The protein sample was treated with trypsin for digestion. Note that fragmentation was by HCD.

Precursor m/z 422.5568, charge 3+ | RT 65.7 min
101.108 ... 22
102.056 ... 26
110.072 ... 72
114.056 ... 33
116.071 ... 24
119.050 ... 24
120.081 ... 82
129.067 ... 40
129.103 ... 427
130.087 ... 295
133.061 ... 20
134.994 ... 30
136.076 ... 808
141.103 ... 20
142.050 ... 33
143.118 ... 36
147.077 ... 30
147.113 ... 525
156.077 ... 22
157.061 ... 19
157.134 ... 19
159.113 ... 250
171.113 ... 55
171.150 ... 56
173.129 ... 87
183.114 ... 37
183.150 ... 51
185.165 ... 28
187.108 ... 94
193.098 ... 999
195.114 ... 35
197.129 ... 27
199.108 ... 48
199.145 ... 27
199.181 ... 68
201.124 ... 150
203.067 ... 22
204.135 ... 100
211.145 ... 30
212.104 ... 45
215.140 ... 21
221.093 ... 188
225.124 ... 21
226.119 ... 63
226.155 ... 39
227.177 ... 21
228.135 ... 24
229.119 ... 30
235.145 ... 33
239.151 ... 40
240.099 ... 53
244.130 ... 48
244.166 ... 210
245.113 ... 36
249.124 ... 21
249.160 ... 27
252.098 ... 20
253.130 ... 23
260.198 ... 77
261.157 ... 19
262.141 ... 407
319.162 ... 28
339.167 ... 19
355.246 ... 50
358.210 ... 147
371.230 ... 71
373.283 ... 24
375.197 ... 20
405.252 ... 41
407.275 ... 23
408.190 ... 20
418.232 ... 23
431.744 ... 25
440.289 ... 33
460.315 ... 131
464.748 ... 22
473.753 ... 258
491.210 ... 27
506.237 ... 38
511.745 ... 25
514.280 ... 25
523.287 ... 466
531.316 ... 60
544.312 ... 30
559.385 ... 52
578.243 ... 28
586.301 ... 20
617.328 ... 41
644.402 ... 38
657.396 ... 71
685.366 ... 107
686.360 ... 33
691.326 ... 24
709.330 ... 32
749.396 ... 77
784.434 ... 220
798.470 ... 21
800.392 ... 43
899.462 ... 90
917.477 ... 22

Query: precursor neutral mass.
1264.649 Da, where the mass equals 3 times (m/z − 1.00728).

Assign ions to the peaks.
y1+ +K (147.113); y2+ +D (262.141); y5+ +GGN[Deamidated] (491.210); y6+ +S (578.243); y7+ +I (691.326); y9++ +VR (473.753); y10++ +V (523.287); b2+ +GY (221.093); y1-H2O+ (129.103); y1-NH3+ (130.087); y2-H2O+ (244.130); y2-NH3+ (245.113); y9-H2O++ (464.748); y10-H2O++ (514.280); a2+ (193.098); internal VV-CO (171.150); internal IS-CO (173.129); internal IS-H2O (183.114); internal VV (199.145); internal IS (201.124); internal VVR (355.246); K immonium (101.108); Y immonium (136.076)

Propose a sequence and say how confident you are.
GYVVRISGGN[Deamidated]DK
Match probability: 99%

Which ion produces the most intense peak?
The peak at m/z 193.098 is a2+: the first 2 residues (GY), charge 1+, minus CO.

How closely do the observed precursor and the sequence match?
Theoretical m/z 422.5543; mass error +5.8 ppm.

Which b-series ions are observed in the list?
b2.